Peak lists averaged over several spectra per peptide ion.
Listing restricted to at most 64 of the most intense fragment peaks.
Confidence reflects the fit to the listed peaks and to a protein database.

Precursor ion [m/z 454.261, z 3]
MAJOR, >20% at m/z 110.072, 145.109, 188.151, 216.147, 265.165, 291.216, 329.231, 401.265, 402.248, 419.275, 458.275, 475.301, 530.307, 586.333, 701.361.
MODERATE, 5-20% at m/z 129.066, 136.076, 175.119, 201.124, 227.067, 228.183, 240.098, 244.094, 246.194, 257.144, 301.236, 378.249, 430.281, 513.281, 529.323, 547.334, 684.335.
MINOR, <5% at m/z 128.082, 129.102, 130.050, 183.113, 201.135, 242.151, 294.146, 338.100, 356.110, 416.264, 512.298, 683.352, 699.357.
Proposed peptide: [iTRAQ4plex]-AIEQDLQQK[iTRAQ4plex]
Probability: 99%
Could also be: none
PTMs: an iTRAQ 4-plex tag on the N-terminus and an iTRAQ 4-plex tag on K9; Cleavages seen: 8 of 8
Peak labels: y(1) = 291.216, b(5) = 701.361, y(2)-NH3 = 402.248, b(1) = 216.147, y(3)-NH3 = 530.307, b(3) = 458.275, b(2) = 329.231, whole tag = 145.109, y(2) = 419.275, y(2)-H2O = 401.265, a(1) = 188.151, b(4) = 586.333, a(2) = 301.236, y(3)-H2O = 529.323, y(3) = 547.334, a(3) = 430.281, b(5)-NH3 = 684.335, int. QD = 244.094, int. LQ = 242.151, b(5)-H2O = 683.352

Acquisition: Sample from Plasmodium falciparum. Fragmentation was done with HCD.